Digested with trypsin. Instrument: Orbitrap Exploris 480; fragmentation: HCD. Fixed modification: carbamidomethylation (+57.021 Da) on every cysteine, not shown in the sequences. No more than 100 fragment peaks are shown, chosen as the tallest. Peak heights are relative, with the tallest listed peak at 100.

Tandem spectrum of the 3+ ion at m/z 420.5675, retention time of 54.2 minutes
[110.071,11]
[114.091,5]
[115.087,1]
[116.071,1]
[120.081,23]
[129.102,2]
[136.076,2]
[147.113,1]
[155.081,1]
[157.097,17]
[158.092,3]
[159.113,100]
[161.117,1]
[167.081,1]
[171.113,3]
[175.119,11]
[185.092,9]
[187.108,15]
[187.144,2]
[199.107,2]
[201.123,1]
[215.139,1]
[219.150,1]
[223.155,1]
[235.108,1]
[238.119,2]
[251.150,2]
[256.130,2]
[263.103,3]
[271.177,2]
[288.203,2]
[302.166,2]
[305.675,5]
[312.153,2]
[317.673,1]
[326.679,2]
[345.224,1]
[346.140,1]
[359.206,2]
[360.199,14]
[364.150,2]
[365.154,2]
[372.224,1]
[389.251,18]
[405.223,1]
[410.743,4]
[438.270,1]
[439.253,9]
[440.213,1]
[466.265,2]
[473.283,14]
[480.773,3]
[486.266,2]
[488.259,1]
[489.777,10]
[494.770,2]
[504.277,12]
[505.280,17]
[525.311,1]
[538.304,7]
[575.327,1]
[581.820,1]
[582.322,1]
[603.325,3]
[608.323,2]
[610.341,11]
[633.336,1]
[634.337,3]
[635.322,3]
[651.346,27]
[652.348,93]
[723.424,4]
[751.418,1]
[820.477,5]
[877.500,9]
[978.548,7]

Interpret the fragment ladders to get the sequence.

Precursor neutral mass is 1258.681 Da (m/z 420.5675, charge state 3+).

y ions: C-terminus first, starting mass water plus a proton (19.018):
y1 175.119: +156.101 = R
y(n) 360.199: +185.080 = maybe A + N, or G + Q; order not shown
y(n) 473.283: +113.084 = L/I
y(n) 610.341: +137.058 = H
y(n) 723.424: +113.083 = L/I
y(n) 820.477: +97.053 = P
y(n) 877.500: +57.023 = G
y(n) 978.548: +101.048 = T
Delta mass, final y ion to intact peptide (MH+): 281.14 = an unread stretch

b ladder as read from the N-terminus, with a proton (1.007) as the base:
b2 185.092: +184.085 = maybe P + S; order not shown
b(n) 440.213: +255.121 = an unread stretch

b 185.092 plus y 978.548 differs from the neutral mass plus two protons by 97.06 = P

Partial sequence: <gap 184.085>PTGPLHL<gap 185.080>R. Leu and Ile weigh the same, so both are written L.

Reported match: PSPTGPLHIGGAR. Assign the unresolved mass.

- PS: calculated 184.085, observed 184.085
- GGA: calculated 185.080, observed 185.080
Whole peptide: calculated 1258.678 Da, measured 1258.681.

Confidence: firm, 99%
Fragment matches: 175.12 (y1+), 360.20 (y4+), 473.28 (y5+), 610.34 (y6+), 305.68 (y6++), 723.42 (y7+), 820.48 (y8+), 410.74 (y8++), 877.50 (y9+), 439.25 (y9++), 978.55 (y10+), 489.78 (y10++), 538.30 (y11++), 359.21 (y11+++), 581.82 (y12++), 185.09 (b2+), 440.21 (b5+), 158.09 (y1-NH3+), 480.77 (y10-H2O++), 167.08 (b2-H2O+), 157.10 (a2+), 238.12 (int PTG-H2O), 256.13 (int PTG), 405.22 (int GPLH), 466.27 (int PTGPL), 575.33 (int PLHIGG), 603.33 (int PTGPLH), 110.07 (immonium H), 582.32 (y12++ 13C)